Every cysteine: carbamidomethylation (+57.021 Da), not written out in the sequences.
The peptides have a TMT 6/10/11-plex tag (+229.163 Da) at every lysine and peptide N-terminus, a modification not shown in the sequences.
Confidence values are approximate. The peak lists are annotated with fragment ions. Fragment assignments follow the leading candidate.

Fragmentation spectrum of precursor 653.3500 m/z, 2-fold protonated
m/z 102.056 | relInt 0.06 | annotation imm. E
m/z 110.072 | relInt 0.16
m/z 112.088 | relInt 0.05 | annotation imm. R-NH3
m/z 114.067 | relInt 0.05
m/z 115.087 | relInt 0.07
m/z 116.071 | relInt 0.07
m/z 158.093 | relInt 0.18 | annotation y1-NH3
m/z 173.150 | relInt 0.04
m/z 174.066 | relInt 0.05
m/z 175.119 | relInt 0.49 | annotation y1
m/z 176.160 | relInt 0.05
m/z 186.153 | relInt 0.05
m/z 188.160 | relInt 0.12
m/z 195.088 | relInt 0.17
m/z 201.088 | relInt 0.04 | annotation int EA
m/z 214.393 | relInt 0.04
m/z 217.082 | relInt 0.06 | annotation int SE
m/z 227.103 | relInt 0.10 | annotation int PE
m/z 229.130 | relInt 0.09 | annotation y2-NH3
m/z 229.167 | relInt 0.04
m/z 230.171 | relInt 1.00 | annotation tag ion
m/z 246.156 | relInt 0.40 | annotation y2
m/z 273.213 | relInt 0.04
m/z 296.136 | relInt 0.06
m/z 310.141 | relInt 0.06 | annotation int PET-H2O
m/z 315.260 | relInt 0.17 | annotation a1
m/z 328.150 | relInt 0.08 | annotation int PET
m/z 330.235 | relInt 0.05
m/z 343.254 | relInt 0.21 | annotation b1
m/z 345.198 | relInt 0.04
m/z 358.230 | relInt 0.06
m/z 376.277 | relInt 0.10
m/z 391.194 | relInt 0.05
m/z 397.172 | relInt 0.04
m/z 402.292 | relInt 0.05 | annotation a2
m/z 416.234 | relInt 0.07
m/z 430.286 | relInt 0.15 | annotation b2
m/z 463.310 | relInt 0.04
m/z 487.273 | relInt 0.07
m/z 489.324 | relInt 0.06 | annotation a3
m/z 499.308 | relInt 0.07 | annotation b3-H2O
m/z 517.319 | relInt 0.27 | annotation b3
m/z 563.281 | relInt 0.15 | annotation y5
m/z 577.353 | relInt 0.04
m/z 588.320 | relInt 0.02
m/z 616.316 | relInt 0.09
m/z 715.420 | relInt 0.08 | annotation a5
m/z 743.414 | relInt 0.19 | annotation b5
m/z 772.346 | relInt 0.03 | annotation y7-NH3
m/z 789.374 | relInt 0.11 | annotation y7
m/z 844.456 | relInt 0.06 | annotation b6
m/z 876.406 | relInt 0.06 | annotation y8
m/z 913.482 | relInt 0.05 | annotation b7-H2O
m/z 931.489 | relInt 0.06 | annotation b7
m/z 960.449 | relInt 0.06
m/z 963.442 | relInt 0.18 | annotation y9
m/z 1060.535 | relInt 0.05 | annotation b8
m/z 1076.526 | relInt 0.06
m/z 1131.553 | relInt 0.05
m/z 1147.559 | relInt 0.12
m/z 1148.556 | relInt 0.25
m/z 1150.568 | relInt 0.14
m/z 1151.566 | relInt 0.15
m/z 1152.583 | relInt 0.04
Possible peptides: {"LSSPETSEAR": "high"}
Modifications: only the fixed ones; Chemical formula: C51[13C]4H93N14[15N]O21; Mass error: +6.1 ppm; Intensity explained: 65%; Bonds covered: 8 of 9; Taxon: Mus musculus; Measured neutral mass: 1304.685 Da

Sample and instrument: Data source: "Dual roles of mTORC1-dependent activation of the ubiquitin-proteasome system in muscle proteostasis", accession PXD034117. Organism(s): Mus musculus. Sample conditions: material: skeletal muscle. Digestion protease: trypsin. The instrument was Q Exactive HF.